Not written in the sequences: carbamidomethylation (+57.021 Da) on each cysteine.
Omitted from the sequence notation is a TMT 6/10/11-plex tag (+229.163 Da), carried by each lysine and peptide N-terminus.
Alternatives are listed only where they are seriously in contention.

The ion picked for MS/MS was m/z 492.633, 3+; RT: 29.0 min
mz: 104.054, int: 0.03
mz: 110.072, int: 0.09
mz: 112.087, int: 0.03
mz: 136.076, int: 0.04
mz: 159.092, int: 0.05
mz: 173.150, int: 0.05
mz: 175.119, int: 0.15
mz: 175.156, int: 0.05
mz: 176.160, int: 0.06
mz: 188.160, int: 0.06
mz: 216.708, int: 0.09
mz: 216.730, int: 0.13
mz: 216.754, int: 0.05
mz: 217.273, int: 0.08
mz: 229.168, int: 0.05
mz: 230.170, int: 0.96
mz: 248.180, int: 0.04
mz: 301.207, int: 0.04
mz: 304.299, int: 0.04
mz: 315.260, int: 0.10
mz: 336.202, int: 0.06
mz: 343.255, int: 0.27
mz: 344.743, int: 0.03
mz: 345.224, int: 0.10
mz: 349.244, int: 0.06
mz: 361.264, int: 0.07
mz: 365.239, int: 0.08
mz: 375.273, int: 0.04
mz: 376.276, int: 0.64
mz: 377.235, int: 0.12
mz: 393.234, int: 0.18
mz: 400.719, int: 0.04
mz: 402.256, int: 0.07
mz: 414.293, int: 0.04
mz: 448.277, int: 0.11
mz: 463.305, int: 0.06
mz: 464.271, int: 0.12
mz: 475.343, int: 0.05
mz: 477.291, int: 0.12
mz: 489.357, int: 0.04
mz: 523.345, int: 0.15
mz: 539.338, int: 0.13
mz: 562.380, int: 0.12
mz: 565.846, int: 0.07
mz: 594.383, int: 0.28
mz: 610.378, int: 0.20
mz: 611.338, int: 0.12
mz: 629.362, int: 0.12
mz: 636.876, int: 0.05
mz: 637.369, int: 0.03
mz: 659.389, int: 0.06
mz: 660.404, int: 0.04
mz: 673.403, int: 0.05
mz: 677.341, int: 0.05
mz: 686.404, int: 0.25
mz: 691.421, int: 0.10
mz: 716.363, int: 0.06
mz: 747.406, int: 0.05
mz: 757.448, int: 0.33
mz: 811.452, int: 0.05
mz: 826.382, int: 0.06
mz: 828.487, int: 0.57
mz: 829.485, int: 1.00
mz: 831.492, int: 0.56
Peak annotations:
cleaved tag: 230.170
b1: 301.207
y1: 376.276
b2: 414.293
y2: 475.343
y3: 562.380
y4-H2O: 673.403
b5: 686.404
y4: 691.421
ID: AISQGVESVK
Conf.: 99%
Elemental formula: C59[13C]8H116N14[15N]2O20 | Matched intensity: 25% | Backbone bonds with an ion: 7 of 9 | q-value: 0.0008 | Neutral mass: 1474.877 Da

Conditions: Sample species: Rattus norvegicus. The sample: material: adenohypophysis; multiplexed conditions: negative control and GnRH (gonadorelin) treated. The proteins had been digested by trypsin. Instrument and fragmentation method: Q Exactive HF, HCD.